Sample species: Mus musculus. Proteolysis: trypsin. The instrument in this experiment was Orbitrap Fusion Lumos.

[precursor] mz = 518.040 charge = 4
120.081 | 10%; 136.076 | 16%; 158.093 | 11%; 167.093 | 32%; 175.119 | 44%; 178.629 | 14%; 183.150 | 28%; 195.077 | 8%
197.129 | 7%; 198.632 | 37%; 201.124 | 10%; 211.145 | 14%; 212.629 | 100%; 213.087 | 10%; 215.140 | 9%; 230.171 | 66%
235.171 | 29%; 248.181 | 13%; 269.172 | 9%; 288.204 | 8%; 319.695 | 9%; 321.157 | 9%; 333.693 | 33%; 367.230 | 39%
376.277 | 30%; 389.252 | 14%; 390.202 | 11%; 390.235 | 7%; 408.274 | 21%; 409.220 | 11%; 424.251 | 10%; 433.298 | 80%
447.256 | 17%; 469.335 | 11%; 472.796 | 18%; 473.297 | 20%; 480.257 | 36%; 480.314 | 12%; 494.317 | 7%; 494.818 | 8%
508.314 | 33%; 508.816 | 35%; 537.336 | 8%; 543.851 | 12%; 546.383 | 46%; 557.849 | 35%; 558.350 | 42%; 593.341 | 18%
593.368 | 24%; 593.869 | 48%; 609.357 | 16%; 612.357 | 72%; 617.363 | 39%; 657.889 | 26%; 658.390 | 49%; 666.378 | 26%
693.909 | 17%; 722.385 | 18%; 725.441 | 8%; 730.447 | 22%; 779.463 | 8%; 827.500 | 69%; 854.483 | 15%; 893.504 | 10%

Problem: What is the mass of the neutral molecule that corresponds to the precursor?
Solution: The neutral mass is 2068.131 Da, from (m/z − 1.00728) × 4.

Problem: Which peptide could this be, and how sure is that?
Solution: {"(tmt)-H(cam)LEINPDHPIVETLR": 0.85, "something unlisted": 0.15}

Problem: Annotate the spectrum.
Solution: 175.119 [y1 +R], 288.204 [y2 +L], 389.252 [y3 +T], 617.363 [y5 +VE], 730.447 [y6 +I], 827.500 [y7 +P], 424.251 [b1 +(tmt)-H(cam)], 212.629 [b1^2], 537.336 [b2 +L], 269.172 [b2^2], 666.378 [b3 +E], 333.693 [b3^2], 779.463 [b4 +I], 390.235 [b4^2], 893.504 [b5 +N], 447.256 [b5^2], 158.093 [y1-NH3], 230.171 [whole tag]

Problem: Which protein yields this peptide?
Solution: Heat shock protein HSP 90-beta (Hsp90ab1, P11499), residues 625 to 639.

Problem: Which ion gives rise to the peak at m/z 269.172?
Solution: Identity of m/z 269.172: b2^2 - the first 2 residues (HL), charge 2+.

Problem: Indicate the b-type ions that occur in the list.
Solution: b1, b2, b3, b4 and b5.